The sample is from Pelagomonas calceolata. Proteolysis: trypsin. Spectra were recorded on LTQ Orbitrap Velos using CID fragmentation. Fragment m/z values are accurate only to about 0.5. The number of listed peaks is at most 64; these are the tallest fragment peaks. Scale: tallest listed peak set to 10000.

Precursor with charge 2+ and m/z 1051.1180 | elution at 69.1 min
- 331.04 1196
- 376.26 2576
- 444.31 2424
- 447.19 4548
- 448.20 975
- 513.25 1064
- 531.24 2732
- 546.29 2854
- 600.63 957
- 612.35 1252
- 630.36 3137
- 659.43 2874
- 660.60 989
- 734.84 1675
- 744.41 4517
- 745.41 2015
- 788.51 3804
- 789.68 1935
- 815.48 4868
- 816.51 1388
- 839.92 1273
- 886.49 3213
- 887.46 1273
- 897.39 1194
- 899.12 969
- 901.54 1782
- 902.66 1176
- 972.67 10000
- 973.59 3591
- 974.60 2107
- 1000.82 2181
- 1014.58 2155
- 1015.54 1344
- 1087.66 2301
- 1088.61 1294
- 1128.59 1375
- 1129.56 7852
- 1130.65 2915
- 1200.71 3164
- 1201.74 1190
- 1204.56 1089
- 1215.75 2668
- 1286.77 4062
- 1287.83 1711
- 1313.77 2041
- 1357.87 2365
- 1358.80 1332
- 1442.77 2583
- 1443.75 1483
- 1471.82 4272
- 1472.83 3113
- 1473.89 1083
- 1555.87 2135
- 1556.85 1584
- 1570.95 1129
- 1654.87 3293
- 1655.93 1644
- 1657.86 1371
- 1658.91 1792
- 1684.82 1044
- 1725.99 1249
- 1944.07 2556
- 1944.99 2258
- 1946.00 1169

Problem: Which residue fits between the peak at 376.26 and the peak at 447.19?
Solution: The gap equals 70.93 and corresponds to alanine (A), which has a residue mass of 71.04.

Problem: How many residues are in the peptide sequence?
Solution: 16 residues long.

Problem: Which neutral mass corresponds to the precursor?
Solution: The neutral mass is 2100.221 Da, from (m/z − 1.00728) × 2.

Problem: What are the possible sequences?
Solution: (tmt)-TLSVNAAQDAIELVAK(tmt) (confident)

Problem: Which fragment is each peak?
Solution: 376.26 y1; 444.31 b2; 447.19 y2; 448.20 y2 iso1; 513.25 b3-H2O; 531.24 b3; 546.29 y3; 612.35 b4-H2O; 630.36 b4; 659.43 y4; 660.60 y4 iso1; 744.41 b5; 745.41 b5 iso1; 788.51 y5; 789.68 y5 iso1; 815.48 b6; 816.51 b6 iso1; 886.49 b7; 887.46 b7 iso1; 901.54 y6; 902.66 y6 iso1; 972.67 y7; 973.59 y7 iso1; 1014.58 b8; 1015.54 b8 iso1; 1087.66 y8; 1088.61 y8 iso1; 1129.56 b9; 1130.65 b9 iso1; 1200.71 b10; 1201.74 b10 iso1; 1215.75 y9; 1286.77 y10; 1287.83 y10 iso1; 1313.77 b11; 1357.87 y11; 1358.80 y11 iso1; 1442.77 b12; 1443.75 b12 iso1; 1471.82 y12; 1472.83 y12 iso1; 1555.87 b13; 1556.85 b13 iso1; 1570.95 y13; 1654.87 b14; 1655.93 b14 iso1; 1657.86 y14; 1725.99 b15

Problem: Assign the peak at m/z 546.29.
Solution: m/z 546.29 is labelled y3, which refers to the last 3 residues (VAK), charge 1+.

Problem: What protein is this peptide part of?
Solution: T-complex protein 1 subunit alpha (PECAL_6P09820, A0A8J2X4R9), residues 450 to 465.